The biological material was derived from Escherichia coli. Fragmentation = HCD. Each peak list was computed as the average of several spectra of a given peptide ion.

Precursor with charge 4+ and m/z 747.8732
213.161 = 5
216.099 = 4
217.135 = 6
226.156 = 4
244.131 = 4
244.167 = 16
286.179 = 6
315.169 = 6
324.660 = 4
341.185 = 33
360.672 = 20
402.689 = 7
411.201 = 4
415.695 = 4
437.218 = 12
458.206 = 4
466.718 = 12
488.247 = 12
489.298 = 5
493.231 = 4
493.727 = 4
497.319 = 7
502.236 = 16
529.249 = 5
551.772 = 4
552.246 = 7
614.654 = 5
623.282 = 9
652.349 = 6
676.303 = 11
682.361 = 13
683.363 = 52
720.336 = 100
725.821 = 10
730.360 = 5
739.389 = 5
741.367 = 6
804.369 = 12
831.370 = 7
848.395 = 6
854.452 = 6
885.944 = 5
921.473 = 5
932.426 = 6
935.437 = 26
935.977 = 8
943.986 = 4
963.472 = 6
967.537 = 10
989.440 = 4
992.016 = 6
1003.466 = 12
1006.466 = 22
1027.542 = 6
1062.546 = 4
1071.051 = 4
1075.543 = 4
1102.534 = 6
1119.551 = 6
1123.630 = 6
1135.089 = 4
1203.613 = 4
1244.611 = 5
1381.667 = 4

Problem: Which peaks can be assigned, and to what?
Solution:
213.161,VL internal
216.099,SQ internal
360.672,y6²⁺
402.689,b7²⁺
415.695,y7-H2O²⁺
437.218,y3
458.206,b8-NH3²⁺
466.718,b8²⁺
493.231,b9-H2O²⁺
493.727,b9-NH3²⁺
502.236,b9²⁺
551.772,b10²⁺
552.246,y4
623.282,y5
676.303,b6
720.336,y6
804.369,b7
831.370,y7-NH3
848.395,y7
885.944,b16²⁺
932.426,b8
935.437,y8
943.986,y17²⁺
989.440,y9-NH3
992.016,b18²⁺
1003.466,b9
1006.466,y9
1027.542,b19²⁺
1062.546,b20-NH3²⁺
1071.051,b20²⁺
1102.534,b10
1119.551,y10
1135.089,b21²⁺
1244.611,b12
1381.667,b13

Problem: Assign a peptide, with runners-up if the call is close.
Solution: ERGEGFQQAVAAHKFNVLASQPADFDR (prob. 99%)

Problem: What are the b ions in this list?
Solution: b6, b7, b8, b9, b10, b12, b13, b16, b18, b19, b20 and b21.

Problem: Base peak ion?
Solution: Ion y6 is the peak at m/z 720.336: the last 6 residues (PADFDR), charge 1+.

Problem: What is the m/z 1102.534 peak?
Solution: The peak at m/z 1102.534 is b10: the first 10 residues (ERGEGFQQAV), charge 1+.

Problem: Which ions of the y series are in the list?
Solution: y3, y4, y5, y6, y7, y8, y9, y10 and y17.